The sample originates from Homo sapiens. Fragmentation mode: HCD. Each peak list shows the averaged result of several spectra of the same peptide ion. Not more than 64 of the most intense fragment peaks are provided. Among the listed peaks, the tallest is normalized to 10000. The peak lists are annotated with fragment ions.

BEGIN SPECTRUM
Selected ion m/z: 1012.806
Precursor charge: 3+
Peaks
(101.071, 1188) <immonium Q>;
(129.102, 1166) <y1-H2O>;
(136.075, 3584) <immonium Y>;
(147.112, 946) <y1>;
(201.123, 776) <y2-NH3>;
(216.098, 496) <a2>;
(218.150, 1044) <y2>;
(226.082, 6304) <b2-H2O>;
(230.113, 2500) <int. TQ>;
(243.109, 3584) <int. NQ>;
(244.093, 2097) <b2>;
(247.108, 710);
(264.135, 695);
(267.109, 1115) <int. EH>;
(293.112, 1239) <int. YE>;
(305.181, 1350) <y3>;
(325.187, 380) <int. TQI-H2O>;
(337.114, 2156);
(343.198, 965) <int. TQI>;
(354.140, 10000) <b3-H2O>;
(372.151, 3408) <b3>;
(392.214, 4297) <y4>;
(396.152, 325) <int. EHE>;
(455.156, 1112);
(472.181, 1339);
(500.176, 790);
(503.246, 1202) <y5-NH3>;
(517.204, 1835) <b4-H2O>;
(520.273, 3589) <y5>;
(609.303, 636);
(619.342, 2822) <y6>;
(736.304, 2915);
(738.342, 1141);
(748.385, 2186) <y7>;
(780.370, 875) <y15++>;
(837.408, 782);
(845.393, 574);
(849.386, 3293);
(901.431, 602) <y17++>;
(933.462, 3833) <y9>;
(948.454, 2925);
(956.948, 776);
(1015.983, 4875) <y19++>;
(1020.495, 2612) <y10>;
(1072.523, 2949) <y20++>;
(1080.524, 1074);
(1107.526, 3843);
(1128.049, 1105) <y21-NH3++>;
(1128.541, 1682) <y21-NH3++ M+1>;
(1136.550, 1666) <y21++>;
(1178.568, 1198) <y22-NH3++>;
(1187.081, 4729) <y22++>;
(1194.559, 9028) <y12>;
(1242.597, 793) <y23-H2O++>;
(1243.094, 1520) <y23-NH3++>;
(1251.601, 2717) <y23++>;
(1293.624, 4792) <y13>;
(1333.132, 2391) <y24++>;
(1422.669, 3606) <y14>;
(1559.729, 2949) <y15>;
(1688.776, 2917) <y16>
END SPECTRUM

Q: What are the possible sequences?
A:
1. ENQYETQITQIEHEVSSSGQEVQSSAK (high, 99%)

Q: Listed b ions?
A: b2 and b3.

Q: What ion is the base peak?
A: The peak at m/z 354.140 comes from b3-H2O, that is, the first 3 residues (ENQ), charge 1+ after loss of water.